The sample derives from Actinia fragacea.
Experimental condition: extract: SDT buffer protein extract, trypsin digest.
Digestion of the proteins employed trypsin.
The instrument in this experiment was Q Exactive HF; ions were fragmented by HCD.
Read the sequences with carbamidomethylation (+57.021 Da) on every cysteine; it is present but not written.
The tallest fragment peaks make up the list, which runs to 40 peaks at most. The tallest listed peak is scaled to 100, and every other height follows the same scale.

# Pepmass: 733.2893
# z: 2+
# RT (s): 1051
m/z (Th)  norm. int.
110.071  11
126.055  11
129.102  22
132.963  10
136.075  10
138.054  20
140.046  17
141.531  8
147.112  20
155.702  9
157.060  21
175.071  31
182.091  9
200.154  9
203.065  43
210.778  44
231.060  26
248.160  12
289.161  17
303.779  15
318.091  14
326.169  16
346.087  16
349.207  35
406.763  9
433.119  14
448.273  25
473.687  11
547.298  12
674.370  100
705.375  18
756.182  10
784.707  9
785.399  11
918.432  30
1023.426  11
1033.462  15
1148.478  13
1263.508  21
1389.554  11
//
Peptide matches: {"SDDDDDEPEVTTK": 0.99}
Molecular formula: C57H88N14O31 | Calculated mass: 1464.5740 Da | Intensity explained: 61% | Bonds covered: 9 of 12 | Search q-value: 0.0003 | Precursor neutral mass: 1464.564 Da | Cleavage: one end was not made by the enzyme
Annotated peaks: 129.102 is y(1)-H2O | 147.112 is y(1) | 175.071 is a(2) | 203.065 is b(2) | 231.060 is int. DD | 248.160 is y(2) | 318.091 is b(3) | 326.169 is int. PEV | 346.087 is int. DDD | 349.207 is y(3) | 433.119 is b(4) | 448.273 is y(4) | 674.370 is y(6) | 785.399 is y(7)-H2O | 918.432 is y(8) | 1033.462 is y(9) | 1148.478 is y(10) | 1263.508 is y(11)